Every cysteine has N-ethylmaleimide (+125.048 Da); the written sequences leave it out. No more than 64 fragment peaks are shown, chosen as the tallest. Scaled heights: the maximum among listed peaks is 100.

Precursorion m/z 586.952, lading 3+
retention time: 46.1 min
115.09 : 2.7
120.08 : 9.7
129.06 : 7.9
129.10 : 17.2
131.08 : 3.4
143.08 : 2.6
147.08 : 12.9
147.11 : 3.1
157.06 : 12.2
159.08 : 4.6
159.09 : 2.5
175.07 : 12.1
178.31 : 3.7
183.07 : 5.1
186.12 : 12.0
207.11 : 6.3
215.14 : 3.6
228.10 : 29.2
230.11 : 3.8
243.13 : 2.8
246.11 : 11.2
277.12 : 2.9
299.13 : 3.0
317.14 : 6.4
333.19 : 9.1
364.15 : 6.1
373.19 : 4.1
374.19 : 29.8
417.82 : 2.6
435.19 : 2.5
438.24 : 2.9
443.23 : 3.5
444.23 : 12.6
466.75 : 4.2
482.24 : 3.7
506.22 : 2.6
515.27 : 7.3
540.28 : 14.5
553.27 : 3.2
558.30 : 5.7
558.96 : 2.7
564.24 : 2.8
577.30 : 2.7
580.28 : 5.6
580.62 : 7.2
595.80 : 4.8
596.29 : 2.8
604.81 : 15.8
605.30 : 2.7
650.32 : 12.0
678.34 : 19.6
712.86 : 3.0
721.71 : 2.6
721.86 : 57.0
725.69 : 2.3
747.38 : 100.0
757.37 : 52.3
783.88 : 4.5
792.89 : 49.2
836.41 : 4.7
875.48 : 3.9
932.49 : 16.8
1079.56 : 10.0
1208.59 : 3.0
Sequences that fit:
  SSAASFEFGKPPAGSYR - 0.99
Modifications: none; Elemental formula: C79H115N21O25; Cleavages seen: 13 of 16; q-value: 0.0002
Identified fragments:
y4+ 482.24
y5+ 553.27
y6+ 650.32
y7+ 747.38
y7++ 374.19
y8+ 875.48
y8++ 438.24
y9+ 932.49
y9++ 466.75
y10+ 1079.56
y10++ 540.28
y11+ 1208.59
y11++ 604.81
y12++ 678.34
y13++ 721.86
y14++ 757.37
y15++ 792.89
y16++ 836.41
b2+ 175.07
b3+ 246.11
b4+ 317.14
y11-H2O++ 595.80
y11-NH3++ 596.29
y13-H2O++ 712.86
y15-H2O++ 783.88
b2-H2O+ 157.06
b3-H2O+ 228.10
b4-H2O+ 299.13
a2+ 147.08
int AA-CO 115.09
int AG 129.06
int SA-CO 131.08
int AA 143.08
int SA 159.08
int GK 186.12
int SAA 230.11
int FE 277.12
int FGK 333.19
int SFE 364.15
int ASFE 435.19
imm F 120.08

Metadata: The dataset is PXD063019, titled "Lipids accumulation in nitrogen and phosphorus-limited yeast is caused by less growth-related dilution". The study covers Yarrowia lipolytica and Rhodotorula toruloides. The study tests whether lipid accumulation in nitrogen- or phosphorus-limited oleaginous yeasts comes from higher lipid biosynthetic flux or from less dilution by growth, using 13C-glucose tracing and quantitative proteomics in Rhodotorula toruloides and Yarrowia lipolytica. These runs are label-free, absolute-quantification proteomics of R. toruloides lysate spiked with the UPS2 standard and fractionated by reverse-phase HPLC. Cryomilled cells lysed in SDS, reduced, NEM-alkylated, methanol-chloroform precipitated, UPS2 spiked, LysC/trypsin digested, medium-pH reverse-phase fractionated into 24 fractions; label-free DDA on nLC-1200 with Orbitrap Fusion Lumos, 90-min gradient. Experimental condition: strain: IFO0880; material: cells; method: label-free data-dependent acquisition, Orbitrap Fusion Lumos. Enzyme: trypsin. Fragmentation | HCD.